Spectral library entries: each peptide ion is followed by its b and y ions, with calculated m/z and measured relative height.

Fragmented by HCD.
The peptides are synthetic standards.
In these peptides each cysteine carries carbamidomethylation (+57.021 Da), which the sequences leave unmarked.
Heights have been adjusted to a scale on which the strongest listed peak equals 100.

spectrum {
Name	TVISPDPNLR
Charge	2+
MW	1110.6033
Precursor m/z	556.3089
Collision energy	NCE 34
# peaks
175.119 | 12 "y1"
201.123 | 53 "b2"
288.203 | 1 "y2"
314.207 | 6 "b3"
356.193 | 17 "y6^2"
399.709 | 5 "y7^2"
401.239 | 3 "b4"
499.299 | 100 "y4"
614.326 | 6 "y5"
711.378 | 34 "y6"
798.410 | 37 "y7"
911.495 | 45 "y8"
}

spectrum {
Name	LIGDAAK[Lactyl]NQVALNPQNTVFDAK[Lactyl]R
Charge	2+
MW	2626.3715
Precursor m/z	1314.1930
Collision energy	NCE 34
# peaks
175.119 | 26 "y1"
375.235 | 8 "y2"
446.272 | 70 "y3"
470.261 | 5 "b5"
541.298 | 6 "b6"
561.299 | 17 "y4"
708.367 | 25 "y5"
741.414 | 5 "b7"
807.436 | 8 "y6"
855.457 | 5 "b8"
908.484 | 9 "y7"
983.516 | 7 "b9"
1022.527 | 13 "y8"
1150.585 | 4 "y9"
1153.621 | 4 "b11"
1247.638 | 100 "y10"
1361.681 | 43 "y11"
1474.765 | 19 "y12"
1545.802 | 38 "y13"
1644.870 | 9 "y14"
1772.929 | 6 "y15"
}

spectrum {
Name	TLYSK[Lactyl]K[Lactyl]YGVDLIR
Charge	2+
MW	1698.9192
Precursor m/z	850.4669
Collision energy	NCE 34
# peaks
175.119 | 25 "y1"
215.139 | 43 "b2"
288.203 | 10 "y2"
378.202 | 8 "b3"
401.287 | 29 "y3"
465.234 | 2 "b4"
516.314 | 18 "y4"
518.295 | 1 "y8^2"
615.382 | 6 "y5"
618.353 | 6 "y9^2"
661.869 | 1 "y10^2"
665.350 | 1 "b5"
672.404 | 57 "y6"
743.401 | 1 "y11^2"
835.467 | 100 "y7"
865.467 | 2 "b6"
1035.583 | 82 "y8"
1235.699 | 28 "y9"
1322.731 | 71 "y10"
1485.795 | 37 "y11"
}

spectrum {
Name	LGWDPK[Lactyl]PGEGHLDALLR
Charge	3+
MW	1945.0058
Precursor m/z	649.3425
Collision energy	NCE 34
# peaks
171.113 | 5 "b2"
175.119 | 7 "y1"
288.203 | 2 "y2"
357.192 | 4 "b3"
401.287 | 2 "y3"
419.251 | 2 "y7^2"
447.761 | 3 "y8^2"
472.219 | 11 "b4"
472.324 | 16 "y4"
512.283 | 1 "y9^2"
540.793 | 6 "y10^2"
569.272 | 2 "b5"
587.351 | 11 "y5"
589.320 | 61 "y11^2"
689.378 | 10 "y12^2"
700.435 | 11 "y6"
737.904 | 17 "y13^2"
769.388 | 1 "b6"
795.418 | 3 "y14^2"
837.494 | 4 "y7"
888.457 | 1 "y15^2"
894.516 | 12 "y8"
916.968 | 1 "y16^2"
1023.558 | 3 "y9"
1080.580 | 7 "y10"
1177.632 | 100 "y11"
1377.749 | 2 "y12"
1474.801 | 2 "y13"
}

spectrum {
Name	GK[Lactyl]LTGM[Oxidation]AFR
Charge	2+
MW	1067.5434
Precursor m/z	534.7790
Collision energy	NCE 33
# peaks
175.119 | 13 "y1"
258.145 | 100 "b2"
299.144 | 1 "y5^2"
322.187 | 5 "y2"
349.668 | 1 "y6^2"
371.229 | 15 "b3"
393.224 | 6 "y3"
406.210 | 1 "y7^2"
472.277 | 2 "b4"
506.268 | 2 "y8^2"
540.260 | 2 "y4"
597.281 | 28 "y5"
698.329 | 73 "y6"
811.413 | 79 "y7"
}

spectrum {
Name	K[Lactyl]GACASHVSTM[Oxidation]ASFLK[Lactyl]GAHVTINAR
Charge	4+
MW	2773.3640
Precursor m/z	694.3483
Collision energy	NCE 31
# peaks
175.119 | 91 "y1"
246.156 | 26 "y2"
258.145 | 47 "b2"
262.118 | 32 "b7^3"
295.141 | 15 "b8^3"
329.182 | 63 "b3"
360.199 | 6 "y3"
405.733 | 20 "y7^2"
441.251 | 7 "y8^2"
469.762 | 4 "y9^2"
536.248 | 10 "b10^2"
546.253 | 16 "b15^3"
569.820 | 62 "y10^2"
574.331 | 67 "y5"
602.317 | 6 "y16^3"
673.399 | 91 "y6"
688.800 | 2 "b13^2"
699.896 | 27 "y12^2"
701.331 | 6 "b19^3"
739.048 | 16 "y20^3"
743.412 | 20 "y13^2"
778.931 | 58 "y14^2"
810.458 | 23 "y7"
852.448 | 4 "y15^2"
858.757 | 3 "y24^3"
881.495 | 10 "y8"
902.972 | 9 "y16^2"
918.935 | 6 "b16^2"
938.517 | 100 "y9"
946.488 | 16 "y17^2"
982.964 | 2 "b18^2"
1064.552 | 4 "y19^2"
1101.028 | 15 "b20^2"
1138.633 | 30 "y10"
1556.854 | 8 "y14"
}

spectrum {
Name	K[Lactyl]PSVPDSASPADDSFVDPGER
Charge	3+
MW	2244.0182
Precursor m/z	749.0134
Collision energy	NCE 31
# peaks
175.119 | 27 "y1"
298.176 | 3 "b2"
361.183 | 2 "y3"
385.208 | 8 "b3"
410.203 | 4 "y7^2"
458.236 | 100 "y4"
471.232 | 11 "b9^2"
484.277 | 19 "b4"
555.277 | 1 "b11^2"
573.263 | 6 "y5"
652.791 | 18 "y12^2"
672.331 | 25 "y6"
696.356 | 1 "b6"
713.820 | 3 "b14^2"
783.388 | 2 "b7"
819.400 | 13 "y7"
854.425 | 3 "b8"
881.382 | 3 "y17^2"
906.432 | 15 "y8"
941.457 | 17 "b9"
1021.458 | 8 "y9"
1136.485 | 2 "y10"
1207.523 | 11 "y11"
1304.575 | 3 "y12"
1391.607 | 2 "y13"
}

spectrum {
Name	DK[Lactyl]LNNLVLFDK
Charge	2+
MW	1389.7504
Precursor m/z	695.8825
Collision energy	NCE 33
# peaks
147.113 | 32 "y1"
262.140 | 34 "y2"
316.150 | 100 "b2"
409.208 | 38 "y3"
429.234 | 13 "b3"
522.292 | 48 "y4"
538.311 | 2 "y9^2"
543.277 | 2 "b4"
621.361 | 25 "y5"
638.369 | 2 "y10^2"
657.320 | 3 "b5"
734.445 | 9 "y6"
770.404 | 9 "b6"
848.488 | 14 "y7"
962.531 | 42 "y8"
1075.615 | 56 "y9"
}

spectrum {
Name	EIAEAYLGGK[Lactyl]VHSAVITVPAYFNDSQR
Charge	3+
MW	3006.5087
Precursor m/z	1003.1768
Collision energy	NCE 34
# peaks
175.119 | 13 "y1"
390.210 | 12 "y3"
505.237 | 3 "y4"
549.254 | 3 "y9^2"
766.348 | 4 "y6"
929.411 | 5 "y7"
1000.448 | 6 "y8"
1097.501 | 100 "y9"
1196.569 | 6 "y10"
1297.617 | 8 "y11"
1498.754 | 4 "b14"
}

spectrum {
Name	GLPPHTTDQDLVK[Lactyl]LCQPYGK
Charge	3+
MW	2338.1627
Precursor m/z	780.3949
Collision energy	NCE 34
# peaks
147.113 | 34 "y1"
171.113 | 24 "b2"
204.134 | 44 "y2"
367.198 | 28 "y3"
464.250 | 100 "y4"
474.233 | 14 "b9^2"
819.400 | 26 "b8"
1062.485 | 38 "b10"
1175.569 | 35 "b11"
1274.638 | 26 "b12"
}

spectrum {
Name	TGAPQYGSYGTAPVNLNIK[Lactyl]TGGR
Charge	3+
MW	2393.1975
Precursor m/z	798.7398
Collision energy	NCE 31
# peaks
159.076 | 67 "b2"
175.119 | 45 "y1"
230.114 | 36 "b3"
232.140 | 22 "y2"
289.162 | 18 "y3"
295.666 | 7 "y5^2"
327.166 | 10 "b4"
390.210 | 57 "y4"
409.230 | 10 "y7^2"
455.225 | 29 "b5"
465.772 | 8 "y8^2"
522.793 | 2 "y9^2"
590.326 | 79 "y5"
618.288 | 10 "b6"
620.854 | 34 "y11^2"
656.373 | 2 "y12^2"
703.410 | 56 "y6"
817.453 | 100 "y7"
888.966 | 7 "y17^2"
925.405 | 17 "b9"
930.537 | 58 "y8"
982.427 | 21 "b10"
1044.580 | 95 "y9"
1083.053 | 11 "y20^2"
1083.474 | 83 "b11"
1110.550 | 6 "b22^2"
1143.648 | 21 "y10"
1154.511 | 37 "b12"
1240.701 | 72 "y11"
1350.632 | 1 "b14"
1464.675 | 3 "b15"
}